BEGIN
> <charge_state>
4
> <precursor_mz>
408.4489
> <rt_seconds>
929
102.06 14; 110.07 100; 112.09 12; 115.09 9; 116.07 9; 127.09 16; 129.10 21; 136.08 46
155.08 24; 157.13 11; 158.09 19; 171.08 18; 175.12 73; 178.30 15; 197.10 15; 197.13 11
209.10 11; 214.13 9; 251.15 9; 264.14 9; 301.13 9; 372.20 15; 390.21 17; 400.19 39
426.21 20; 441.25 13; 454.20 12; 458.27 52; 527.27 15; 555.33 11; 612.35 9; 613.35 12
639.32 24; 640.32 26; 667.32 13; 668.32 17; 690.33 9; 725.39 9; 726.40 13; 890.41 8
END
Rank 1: QAGYHALAEYHQSR [0.90]
Modified residues: none
Theoretical neutral mass: 1629.7648 Da
Error: +1.0 ppm
Taxon: Scylla paramamosain
Labelled peaks: [(110.07, "imm. H"), (175.12, "y1"), (136.08, "imm. Y"), (158.09, "y1-NH3"), (390.21, "y3"), (527.27, "y4"), (372.20, "y3-H2O"), (102.06, "imm. E"), (112.09, "imm. R-NH3"), (690.33, "y5"), (264.14, "y4^2"), (890.41, "y7")]

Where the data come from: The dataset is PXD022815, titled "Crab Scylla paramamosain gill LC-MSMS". Source species: Scylla paramamosain. The protease here was trypsin. Which instrument and fragmentation? Orbitrap Fusion Lumos and HCD.